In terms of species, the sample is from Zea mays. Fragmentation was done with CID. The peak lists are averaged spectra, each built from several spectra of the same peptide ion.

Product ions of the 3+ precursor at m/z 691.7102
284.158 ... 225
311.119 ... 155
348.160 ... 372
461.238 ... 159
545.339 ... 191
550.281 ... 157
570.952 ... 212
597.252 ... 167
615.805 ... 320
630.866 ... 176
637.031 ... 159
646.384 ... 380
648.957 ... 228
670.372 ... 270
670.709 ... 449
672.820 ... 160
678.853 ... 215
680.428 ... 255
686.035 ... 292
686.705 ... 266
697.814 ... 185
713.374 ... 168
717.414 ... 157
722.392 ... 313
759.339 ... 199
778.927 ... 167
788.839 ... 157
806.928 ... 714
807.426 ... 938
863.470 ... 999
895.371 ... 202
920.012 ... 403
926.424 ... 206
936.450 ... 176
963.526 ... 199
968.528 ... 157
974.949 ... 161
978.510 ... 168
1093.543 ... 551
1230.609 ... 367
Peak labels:
m/z 545.34: y5
m/z 646.38: y6 +T
m/z 717.41: y7 +A
m/z 978.51: y9 +NF
m/z 1093.54: y10 +D
m/z 1230.61: y11 +H
m/z 615.81: y11^2
m/z 806.93: y15^2
m/z 863.47: y16^2 +L
m/z 920.01: y17^2 +I
m/z 963.53: y18^2 +S
m/z 348.16: b3 +M(ox)SI
m/z 461.24: b4 +L
m/z 678.85: b12^2
m/z 713.37: y13-NH3^2
m/z 284.16: b3-CH4SO
m/z 680.43: b7-CH4SO
m/z 670.37: precursor-CH4SO^3
m/z 686.04: precursor-NH3^3
m/z 670.71: precursor-CH4SO^3 iso1
m/z 807.43: y15^2 iso1
Candidate: M(ox)SILGLLVHDNFATSIAVR 0.99
PTMs: oxidation on M1
Chemical formula: C92H153N25O27S